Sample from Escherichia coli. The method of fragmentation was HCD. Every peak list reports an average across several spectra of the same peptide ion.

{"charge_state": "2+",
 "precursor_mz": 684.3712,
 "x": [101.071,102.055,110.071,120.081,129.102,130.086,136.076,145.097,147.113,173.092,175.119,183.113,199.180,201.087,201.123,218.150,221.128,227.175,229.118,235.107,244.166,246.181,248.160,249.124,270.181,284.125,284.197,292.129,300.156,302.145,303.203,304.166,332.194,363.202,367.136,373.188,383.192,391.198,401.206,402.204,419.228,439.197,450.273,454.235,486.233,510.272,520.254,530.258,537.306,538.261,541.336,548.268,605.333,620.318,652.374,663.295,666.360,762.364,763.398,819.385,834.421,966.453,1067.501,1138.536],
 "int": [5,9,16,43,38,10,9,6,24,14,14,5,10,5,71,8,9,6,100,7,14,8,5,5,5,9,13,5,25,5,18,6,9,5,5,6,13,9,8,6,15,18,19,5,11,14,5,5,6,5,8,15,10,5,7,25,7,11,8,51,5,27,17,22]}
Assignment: IIGIHGGDPLM(ox)TK 90%
Formula: C60H102N16O18S | Calculated monoisotopic mass: 1366.7279 Da | Protein: Hydroxyethylthiazole kinase (thiM, P76423) | Protein positions: 183-195 | Species: Escherichia coli | Stretches of unproven order: H5-D8, P9-M11
Fragment ions: 147.11 [y1+] | 248.16 [y2+] | 605.33 [y5+] | 486.23 [y9++] | 227.18 [b2+] | 284.20 [b3+] | 129.10 [y1-H2O+] | 130.09 [y1-NH3+] | 541.34 [y5-CH4SO+] | 454.24 [y9-CH4SO++] | 199.18 [a2+] | 652.37 [precursor-CH4SO++] | 110.07 [imm. H]